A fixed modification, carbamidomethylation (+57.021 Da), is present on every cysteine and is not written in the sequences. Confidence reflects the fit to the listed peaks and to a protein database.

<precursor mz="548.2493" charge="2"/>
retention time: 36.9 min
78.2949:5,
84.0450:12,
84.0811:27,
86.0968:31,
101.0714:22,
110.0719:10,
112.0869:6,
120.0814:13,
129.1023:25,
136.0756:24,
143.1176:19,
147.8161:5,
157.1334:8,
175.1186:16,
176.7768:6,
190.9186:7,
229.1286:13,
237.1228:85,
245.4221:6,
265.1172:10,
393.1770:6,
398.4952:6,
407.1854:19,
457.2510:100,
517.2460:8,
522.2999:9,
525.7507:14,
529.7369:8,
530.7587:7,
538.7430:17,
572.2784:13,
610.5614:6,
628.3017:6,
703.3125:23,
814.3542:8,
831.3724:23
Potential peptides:
* TYQMDPANR, 99%
Modifications: none
Chemical formula: C45H70N14O16S
Monoisotopic mass: 1094.4815 Da
Precursor mass error: +2.3 ppm
Matched intensity: 61%
Cleavages seen: 5 of 8
Organism: Bacillus atrophaeus
Residues the ladder does not order: T1-Y2, P6-N8
Fragment annotation:
m/z 84.0450: immonium Q-NH3
m/z 101.0714: immonium Q
m/z 112.0869: immonium R-NH3
m/z 136.0756: immonium Y
m/z 175.1186: y(1)+
m/z 229.1286: y(4)++
m/z 237.1228: a(2)+
m/z 265.1172: b(2)+
m/z 393.1770: b(3)+
m/z 407.1854: y(7)-H2O++
m/z 457.2510: y(4)+
m/z 572.2784: y(5)+
m/z 703.3125: y(6)+
m/z 814.3542: y(7)-NH3+
m/z 831.3724: y(7)+

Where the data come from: The sample was prepared from Bacillus atrophaeus ATCC 9372. Experimental condition: strain: ATCC 9372; material: spores; extract: SDS-PAGE single band, trypsin digest. Proteins were proteolysed with trypsin. The mass spectrometer was Q Exactive HF.